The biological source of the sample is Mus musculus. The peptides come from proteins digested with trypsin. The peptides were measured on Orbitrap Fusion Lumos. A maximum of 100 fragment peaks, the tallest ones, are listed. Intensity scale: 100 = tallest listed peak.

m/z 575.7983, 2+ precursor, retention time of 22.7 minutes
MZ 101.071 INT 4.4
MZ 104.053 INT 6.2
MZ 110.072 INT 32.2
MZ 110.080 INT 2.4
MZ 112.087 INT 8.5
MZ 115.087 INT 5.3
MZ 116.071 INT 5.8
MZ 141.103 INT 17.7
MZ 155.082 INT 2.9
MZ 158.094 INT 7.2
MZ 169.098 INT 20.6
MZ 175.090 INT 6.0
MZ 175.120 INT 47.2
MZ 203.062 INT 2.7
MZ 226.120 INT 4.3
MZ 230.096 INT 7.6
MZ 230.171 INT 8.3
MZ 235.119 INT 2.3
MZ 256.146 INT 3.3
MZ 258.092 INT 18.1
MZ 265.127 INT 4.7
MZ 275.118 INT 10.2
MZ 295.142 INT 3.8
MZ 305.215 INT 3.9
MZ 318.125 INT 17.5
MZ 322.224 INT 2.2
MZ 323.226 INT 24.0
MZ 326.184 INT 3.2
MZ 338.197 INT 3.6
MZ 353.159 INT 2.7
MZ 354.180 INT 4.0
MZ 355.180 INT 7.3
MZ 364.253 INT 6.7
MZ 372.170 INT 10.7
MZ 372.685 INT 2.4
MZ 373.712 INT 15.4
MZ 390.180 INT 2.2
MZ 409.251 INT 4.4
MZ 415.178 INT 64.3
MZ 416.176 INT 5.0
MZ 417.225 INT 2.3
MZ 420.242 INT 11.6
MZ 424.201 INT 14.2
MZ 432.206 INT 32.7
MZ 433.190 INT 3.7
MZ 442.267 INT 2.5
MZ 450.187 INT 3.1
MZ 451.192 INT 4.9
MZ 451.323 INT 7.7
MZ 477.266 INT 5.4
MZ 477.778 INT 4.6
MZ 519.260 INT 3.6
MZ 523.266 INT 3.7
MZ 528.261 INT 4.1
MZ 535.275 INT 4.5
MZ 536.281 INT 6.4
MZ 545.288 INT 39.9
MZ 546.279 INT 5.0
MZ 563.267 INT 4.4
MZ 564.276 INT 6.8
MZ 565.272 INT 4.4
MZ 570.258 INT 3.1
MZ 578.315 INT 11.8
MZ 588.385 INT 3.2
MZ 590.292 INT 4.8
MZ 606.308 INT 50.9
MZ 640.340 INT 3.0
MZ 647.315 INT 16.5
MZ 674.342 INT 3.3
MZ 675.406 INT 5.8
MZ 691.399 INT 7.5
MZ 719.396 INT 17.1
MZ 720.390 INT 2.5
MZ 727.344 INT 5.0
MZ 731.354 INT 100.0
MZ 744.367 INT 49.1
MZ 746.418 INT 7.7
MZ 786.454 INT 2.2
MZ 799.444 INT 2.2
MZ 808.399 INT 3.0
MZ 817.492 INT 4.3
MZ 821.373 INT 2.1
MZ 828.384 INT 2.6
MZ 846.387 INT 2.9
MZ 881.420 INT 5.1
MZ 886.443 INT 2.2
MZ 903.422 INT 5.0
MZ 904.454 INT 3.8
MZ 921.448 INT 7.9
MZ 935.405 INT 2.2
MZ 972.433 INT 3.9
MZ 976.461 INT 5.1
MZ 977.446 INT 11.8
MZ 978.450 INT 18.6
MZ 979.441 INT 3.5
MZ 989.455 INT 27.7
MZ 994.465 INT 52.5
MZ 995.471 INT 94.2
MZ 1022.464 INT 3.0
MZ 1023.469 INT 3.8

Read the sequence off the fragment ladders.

The precursor appears at m/z 575.7983 with charge 2+; its neutral mass is 1149.582 Da.

y ions: C-terminus first, starting mass water plus a proton (19.018):
y1 175.120: +156.102 = R
y3 432.206: +257.086 = possibly C(+57.02) + P, or E + Q
y4 545.288: +113.082 = L/I
y5 674.342: +129.054 = E
y6 731.354: +57.012 = G
Mass difference, last y ion to MH+: 419.24 = D with the terminal +304.21

b fragments, read from the N-terminus, starting with one proton (1.007):
b1 420.242: +419.235 = D with the terminal +304.21
b2 477.266: +57.024 = G
b3 606.308: +129.042 = E
b4 719.396: +113.088 = L/I
b6 976.461: +257.065 = possibly C(+57.02) + P
Remaining mass between the last b ion and MH+ - H2O: 156.12 = R

Together the steps give [+304.2071]-DGEL{257.065}R, with each open stretch written as its mass. L = Leu or Ile.

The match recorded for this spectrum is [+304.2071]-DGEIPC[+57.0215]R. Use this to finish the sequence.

Gap 257.065 -> PC[+57.0215] (257.083)
The peptide's calculated mass is 1149.577 Da.

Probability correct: 98%
Assignments: 112.087 -> immonium R-NH3, 158.094 -> y1-NH3, 175.120 -> y1, 305.215 -> cleaved tag, 318.125 -> y2-NH3, 415.178 -> y3-NH3, 420.242 -> b1, 432.206 -> y3, 477.266 -> b2, 528.261 -> y4-NH3, 545.288 -> y4, 578.315 -> a3, 606.308 -> b3, 674.342 -> y5, 691.399 -> a4, 719.396 -> b4, 731.354 -> y6, 976.461 -> b6